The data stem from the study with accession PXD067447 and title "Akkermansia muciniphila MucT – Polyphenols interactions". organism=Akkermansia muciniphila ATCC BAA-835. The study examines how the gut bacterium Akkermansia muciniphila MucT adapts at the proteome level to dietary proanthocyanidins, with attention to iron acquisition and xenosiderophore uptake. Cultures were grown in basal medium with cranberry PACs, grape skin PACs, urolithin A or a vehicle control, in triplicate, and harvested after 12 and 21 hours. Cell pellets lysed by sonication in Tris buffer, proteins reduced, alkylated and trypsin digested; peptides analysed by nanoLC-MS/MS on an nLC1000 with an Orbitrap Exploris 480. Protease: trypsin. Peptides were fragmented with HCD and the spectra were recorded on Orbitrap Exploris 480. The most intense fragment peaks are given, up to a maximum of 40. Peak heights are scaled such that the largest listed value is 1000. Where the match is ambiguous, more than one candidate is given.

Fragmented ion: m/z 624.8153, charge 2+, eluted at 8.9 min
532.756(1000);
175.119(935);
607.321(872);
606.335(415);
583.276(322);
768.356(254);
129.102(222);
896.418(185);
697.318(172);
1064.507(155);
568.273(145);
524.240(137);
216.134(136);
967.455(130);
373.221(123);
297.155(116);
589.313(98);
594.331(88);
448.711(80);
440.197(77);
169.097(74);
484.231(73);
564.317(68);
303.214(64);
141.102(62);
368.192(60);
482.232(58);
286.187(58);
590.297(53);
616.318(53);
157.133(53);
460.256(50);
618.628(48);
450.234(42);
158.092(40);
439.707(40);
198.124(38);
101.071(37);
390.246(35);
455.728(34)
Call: LAPAQANPC[+71.0371]HR (moderate)
Peaks accounted for: 101.071 Q immonium, 141.102 int. AP-28, 157.133 a2, 158.092 y1-17, 169.097 int. AP, 175.119 y1, 297.155 int. PAQ, 368.192 int. APAQ, 440.197 y7-17(2+), 448.711 y7(2+), 482.232 int. PAQAN, 484.231 y8(2+), 524.240 y9-17(2+), 532.756 y9(2+), 568.273 y10(2+), 583.276 y4, 697.318 y5, 768.356 y6, 896.418 y7, 967.455 y8, 1064.507 y9